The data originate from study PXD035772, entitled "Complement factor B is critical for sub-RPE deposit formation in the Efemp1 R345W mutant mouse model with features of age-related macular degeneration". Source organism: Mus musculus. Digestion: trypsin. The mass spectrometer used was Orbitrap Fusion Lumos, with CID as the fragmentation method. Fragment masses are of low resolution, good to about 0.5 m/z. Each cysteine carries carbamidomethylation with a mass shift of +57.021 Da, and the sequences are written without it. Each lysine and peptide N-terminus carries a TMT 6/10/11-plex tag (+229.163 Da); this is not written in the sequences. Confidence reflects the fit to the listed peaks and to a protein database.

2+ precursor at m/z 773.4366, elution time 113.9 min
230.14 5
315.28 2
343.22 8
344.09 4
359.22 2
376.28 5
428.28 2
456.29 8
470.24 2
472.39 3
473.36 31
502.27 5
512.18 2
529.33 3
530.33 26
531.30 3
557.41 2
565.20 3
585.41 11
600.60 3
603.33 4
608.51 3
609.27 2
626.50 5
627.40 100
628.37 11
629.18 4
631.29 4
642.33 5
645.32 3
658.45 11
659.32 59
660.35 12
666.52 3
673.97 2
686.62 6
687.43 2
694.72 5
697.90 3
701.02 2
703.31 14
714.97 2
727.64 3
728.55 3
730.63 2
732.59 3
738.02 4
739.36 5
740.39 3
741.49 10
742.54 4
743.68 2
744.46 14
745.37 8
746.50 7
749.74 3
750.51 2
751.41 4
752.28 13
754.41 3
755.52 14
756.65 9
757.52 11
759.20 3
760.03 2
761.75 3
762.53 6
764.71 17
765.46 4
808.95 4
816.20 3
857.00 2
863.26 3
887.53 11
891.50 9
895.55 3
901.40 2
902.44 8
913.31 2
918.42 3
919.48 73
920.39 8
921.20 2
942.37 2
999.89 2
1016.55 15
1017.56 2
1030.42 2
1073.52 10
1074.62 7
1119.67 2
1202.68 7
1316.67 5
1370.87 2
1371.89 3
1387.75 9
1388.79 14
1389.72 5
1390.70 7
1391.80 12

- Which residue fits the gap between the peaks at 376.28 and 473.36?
  Between the peaks lies a gap of 97.08, matching proline (P), for which the residue mass is 97.05.

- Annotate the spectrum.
  376.28 (y1 +K); 473.36 (y2 +P); 627.40 (y4 +PG); 887.53 (y6 +IF); 1202.68 (y9 +GEE); 659.32 (b4); 919.48 (b6 +IF); 1073.52 (b8 +PG); 359.22 (y1-NH3); 456.29 (y2-NH3); 757.52 (y5-NH3); 512.18 (b3-H2O); 642.33 (b4-NH3); 754.41 (b5-H2O); 901.40 (b6-H2O); 902.44 (b6-NH3); 502.27 (a3); 631.29 (a4); 891.50 (a6); 530.33 (y3 or b3); 1016.55 (y7 or b7); 764.71 (parent-H2O(2+)); 628.37 (y4+i); 660.35 (b4+i); 920.39 (b6+i); 1074.62 (b8+i)

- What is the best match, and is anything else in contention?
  {"NGEEIFPGPK": "99%"}

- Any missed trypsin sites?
  No site was missed.

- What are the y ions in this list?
  y1, y2, y4, y6 and y9.

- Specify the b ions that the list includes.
  b4, b6 and b8.